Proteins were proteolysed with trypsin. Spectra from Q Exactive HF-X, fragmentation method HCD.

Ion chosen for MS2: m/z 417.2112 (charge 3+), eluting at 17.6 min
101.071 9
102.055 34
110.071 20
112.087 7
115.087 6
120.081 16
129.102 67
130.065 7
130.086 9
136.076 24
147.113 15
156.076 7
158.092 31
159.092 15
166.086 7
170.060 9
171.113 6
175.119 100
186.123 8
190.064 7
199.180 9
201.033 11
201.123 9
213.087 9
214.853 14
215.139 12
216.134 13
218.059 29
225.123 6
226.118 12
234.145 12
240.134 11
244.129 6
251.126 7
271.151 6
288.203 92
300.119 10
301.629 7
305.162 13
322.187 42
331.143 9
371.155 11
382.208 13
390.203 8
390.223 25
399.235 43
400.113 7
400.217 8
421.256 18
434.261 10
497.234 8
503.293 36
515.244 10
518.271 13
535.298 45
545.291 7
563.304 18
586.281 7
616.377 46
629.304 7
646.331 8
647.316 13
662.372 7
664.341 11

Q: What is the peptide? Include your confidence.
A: SKPDSAENVFR (very high)

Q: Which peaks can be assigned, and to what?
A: {"y1": 175.119, "y2": 322.187, "y3": 421.256, "y4": 535.298, "y5": 664.341, "b2": 216.134, "b5": 515.244, "b6": 586.281, "y1-NH3": 158.092, "y2-NH3": 305.162, "y4-NH3": 518.271, "y5-H2O": 646.331, "y5-NH3": 647.316, "b5-H2O": 497.234, "int. PDS": 300.119, "int. PDSA": 371.155, "E immonium": 102.055, "R-NH3 immonium": 112.087, "F immonium": 120.081}

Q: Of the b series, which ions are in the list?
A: b2, b5 and b6.

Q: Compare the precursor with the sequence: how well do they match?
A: Calc. m/z 417.2106, error +1.5 ppm.

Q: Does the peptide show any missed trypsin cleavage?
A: No.

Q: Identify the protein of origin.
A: Alpha-2-HS-glycoprotein L homeolog precursor (MGC116429, Q4KLF4), residues 130 to 140 (shared; other genes: 1).